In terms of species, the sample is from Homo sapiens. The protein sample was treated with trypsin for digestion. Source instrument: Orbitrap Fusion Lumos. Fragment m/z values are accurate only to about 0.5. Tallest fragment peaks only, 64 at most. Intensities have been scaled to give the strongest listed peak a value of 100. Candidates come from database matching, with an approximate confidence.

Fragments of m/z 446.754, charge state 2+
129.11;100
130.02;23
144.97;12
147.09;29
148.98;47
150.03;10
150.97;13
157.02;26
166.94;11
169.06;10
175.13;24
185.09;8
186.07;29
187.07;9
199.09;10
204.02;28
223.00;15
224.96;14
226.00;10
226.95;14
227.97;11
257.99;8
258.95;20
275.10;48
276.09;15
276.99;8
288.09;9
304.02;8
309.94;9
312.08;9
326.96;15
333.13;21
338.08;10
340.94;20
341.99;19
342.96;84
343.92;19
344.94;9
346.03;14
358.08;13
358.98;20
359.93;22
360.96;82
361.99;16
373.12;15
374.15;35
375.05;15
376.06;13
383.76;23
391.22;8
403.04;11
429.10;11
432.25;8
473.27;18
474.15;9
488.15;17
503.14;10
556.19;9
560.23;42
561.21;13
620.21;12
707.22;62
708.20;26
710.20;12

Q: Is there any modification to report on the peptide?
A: None.

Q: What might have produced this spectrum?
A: GKFGQVTR (secure)

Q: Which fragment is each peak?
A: 157.02 [y1-H2O], 169.06 [b2-NH3], 175.13 [y1], 186.07 [b2], 276.09 [y2], 333.13 [b3], 373.12 [b4-NH3], 560.23 [y5], 561.21 [y5 13C], 707.22 [y6], 708.20 [y6 13C]

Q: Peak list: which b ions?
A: b2 and b3.

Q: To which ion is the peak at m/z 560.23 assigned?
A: Ion y5 is the peak at m/z 560.23: the last 5 residues (GQVTR), charge 1+.

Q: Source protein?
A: Laminin subunit alpha-4 (LAMA4, Q16363), residues 1067 to 1074.